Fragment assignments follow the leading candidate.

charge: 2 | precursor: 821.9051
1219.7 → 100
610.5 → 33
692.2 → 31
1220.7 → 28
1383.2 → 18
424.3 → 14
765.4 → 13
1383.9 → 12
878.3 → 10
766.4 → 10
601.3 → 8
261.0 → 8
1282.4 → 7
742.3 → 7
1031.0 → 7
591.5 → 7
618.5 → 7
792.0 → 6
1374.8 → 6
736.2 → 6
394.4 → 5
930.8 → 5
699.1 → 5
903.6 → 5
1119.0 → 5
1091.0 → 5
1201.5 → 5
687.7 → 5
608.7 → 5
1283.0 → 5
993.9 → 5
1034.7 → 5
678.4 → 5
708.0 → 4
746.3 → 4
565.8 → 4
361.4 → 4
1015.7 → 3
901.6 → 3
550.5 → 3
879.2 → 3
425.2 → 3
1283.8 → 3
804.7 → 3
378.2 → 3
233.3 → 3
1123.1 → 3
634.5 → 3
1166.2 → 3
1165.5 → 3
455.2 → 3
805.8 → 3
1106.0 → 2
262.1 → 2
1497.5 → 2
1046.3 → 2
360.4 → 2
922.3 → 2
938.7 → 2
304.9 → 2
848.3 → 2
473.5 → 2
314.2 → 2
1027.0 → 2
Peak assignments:
233.3 → a2
261.0 → b2
361.4 → y3
424.3 → b3
425.2 → b3 iso1
591.5 → y5
610.5 → y11 2+
678.4 → y6
692.2 → y12 2+
765.4 → y7
878.3 → b7
879.2 → b7 iso1
1165.5 → b10-H2O
1201.5 → y11-H2O
1219.7 → y11
1220.7 → y11 iso1
Rank 1: [+26.0157]-SFYPEEVSSMVLTK
Confidence: 0.85
Runners-up: anything else, 0.15
PTMs: an acetaldehyde adduct on the N-terminus; Monoisotopic mass: 1641.7960 Da; Precursor mass error: -0.2 ppm; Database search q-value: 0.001; From protein: Heat shock cognate 71 kDa protein (HSPA8, P11142); Residues: 113-126; Observed mass: 1641.796 Da

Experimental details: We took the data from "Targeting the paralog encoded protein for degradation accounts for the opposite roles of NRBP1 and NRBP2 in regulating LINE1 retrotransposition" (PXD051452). The material is from Homo sapiens. For digestion, trypsin was used. Fragment m/z values are accurate only to about 0.5.